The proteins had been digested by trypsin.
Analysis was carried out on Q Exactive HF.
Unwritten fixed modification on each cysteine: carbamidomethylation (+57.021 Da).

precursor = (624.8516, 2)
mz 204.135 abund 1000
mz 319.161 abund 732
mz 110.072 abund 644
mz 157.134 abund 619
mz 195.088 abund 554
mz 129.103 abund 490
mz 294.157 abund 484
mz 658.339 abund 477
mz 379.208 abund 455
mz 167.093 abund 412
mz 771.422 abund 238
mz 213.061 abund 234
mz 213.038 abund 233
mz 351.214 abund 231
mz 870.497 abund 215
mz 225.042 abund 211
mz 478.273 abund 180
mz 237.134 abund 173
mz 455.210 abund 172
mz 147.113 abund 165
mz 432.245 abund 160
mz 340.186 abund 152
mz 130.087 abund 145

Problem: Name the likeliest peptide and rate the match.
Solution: AIGHVLPELN[Deamidated]GK
Chance of being right: 0.99

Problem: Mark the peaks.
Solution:
m/z 110.072: imm(H)
m/z 129.103: y1-H2O
m/z 130.087: y1-NH3
m/z 147.113: y1
m/z 157.134: a2
m/z 167.093: internal-GH-CO
m/z 195.088: internal-GH
m/z 204.135: y2
m/z 237.134: internal-HV
m/z 294.157: internal-GHV
m/z 319.161: y3
m/z 340.186: internal-LPE
m/z 351.214: a4
m/z 379.208: b4
m/z 432.245: y4
m/z 455.210: internal-PELN[Deamidated]
m/z 478.273: b5
m/z 658.339: y6
m/z 771.422: y7
m/z 870.497: y8